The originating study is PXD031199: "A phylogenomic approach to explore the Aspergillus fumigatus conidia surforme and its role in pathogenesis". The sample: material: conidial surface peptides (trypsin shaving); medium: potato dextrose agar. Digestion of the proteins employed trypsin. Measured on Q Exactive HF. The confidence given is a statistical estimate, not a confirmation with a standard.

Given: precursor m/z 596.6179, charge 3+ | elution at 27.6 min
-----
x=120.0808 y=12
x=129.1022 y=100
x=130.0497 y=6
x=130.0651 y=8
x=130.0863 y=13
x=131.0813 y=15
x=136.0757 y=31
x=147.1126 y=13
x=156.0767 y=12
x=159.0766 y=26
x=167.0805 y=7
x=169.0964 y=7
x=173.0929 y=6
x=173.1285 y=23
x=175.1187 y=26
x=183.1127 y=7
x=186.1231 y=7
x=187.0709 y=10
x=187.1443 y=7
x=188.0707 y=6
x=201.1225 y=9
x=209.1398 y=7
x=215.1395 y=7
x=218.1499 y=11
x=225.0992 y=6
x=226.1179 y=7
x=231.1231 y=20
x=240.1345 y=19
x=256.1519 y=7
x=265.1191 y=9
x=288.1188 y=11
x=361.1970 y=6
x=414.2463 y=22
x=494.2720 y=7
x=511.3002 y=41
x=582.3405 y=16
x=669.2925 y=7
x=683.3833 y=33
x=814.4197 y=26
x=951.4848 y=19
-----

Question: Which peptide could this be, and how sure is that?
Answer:
#1 TGEYEEKHMTAPPAAR, probability 0.99

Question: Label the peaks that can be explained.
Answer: 131.0813 [a2] | 136.0757 [imm Y] | 159.0766 [b2] | 169.0964 [internal AP] | 173.0929 [internal TA] | 175.1187 [y1] | 187.0709 [internal GE] | 240.1345 [internal PAA] | 256.1519 [y5++] | 288.1188 [b3] | 414.2463 [y4] | 494.2720 [y5-NH3] | 511.3002 [y5] | 582.3405 [y6] | 683.3833 [y7] | 814.4197 [y8] | 951.4848 [y9]